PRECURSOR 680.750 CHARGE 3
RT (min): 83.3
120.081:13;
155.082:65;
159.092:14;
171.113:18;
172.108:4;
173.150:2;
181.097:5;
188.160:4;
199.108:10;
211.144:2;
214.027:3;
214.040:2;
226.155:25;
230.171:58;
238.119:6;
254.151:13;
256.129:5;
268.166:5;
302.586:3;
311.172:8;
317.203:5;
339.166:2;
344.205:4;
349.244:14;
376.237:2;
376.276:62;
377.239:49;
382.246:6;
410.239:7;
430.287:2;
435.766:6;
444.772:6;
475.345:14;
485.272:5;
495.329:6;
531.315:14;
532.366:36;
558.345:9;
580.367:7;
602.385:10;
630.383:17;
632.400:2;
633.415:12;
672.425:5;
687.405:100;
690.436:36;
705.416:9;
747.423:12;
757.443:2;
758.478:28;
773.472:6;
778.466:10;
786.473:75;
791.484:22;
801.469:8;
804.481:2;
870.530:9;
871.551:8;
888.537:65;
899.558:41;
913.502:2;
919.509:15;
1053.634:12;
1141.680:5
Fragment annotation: 376.276 (y1) | 475.345 (y2) | 532.366 (y3) | 633.415 (y4) | 690.436 (y5) | 791.484 (y6) | 888.537 (y7) | 444.772 (y7²⁺) | 1141.680 (y10) | 377.239 (b1) | 531.315 (b3) | 630.383 (b4) | 687.405 (b5) | 786.473 (b6) | 899.558 (b7) | 1053.634 (b9) | 672.425 (y5-H2O) | 773.472 (y6-H2O) | 870.530 (y7-H2O) | 435.766 (y7-H2O²⁺) | 349.244 (a1) | 602.385 (a4) | 758.478 (a6) | 155.082 (int PG) | 171.113 (int PT-CO) | 181.097 (int PT-H2O) | 199.108 (int PT) | 211.144 (int LP) | 238.119 (int PTG-H2O) | 254.151 (int PGV) | 256.129 (int PTG) | 268.166 (int LPG) | 311.172 (int PGVG) | 410.239 (int PGVGV) | 120.081 (imm(F)) | 230.171 (intact tag)
Peptide: (tmt)-FPGVGVLPGVPTGTGVK(tmt)
Posterior probability: 99%
Other candidates: none
Modified residues: a TMT 6/10/11-plex tag on the N-terminus and a TMT 6/10/11-plex tag on K17
Molecular formula: C90[13C]8H160N20[15N]2O24
Calculated mass: 2039.2185 Da
Matched intensity: 83%
Bond coverage: 14 of 16
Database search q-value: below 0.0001
Stretches of unproven order: P2-G3, P8-G9
Apparently also in the isolation window: (tmt)-SIQFVDWC(cam)PTGFK(tmt) [z=3] - 430.287 (b2) | 558.345 (b3) | 580.367 (y3) | 705.416 (b4) | 778.466 (y5) | 804.481 (b5) | 919.509 (b6)

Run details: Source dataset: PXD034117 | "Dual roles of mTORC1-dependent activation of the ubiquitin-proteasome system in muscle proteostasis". Sample organism: Mus musculus. Experimental condition: material: skeletal muscle. Digested with trypsin. The instrument in this experiment was Q Exactive HF.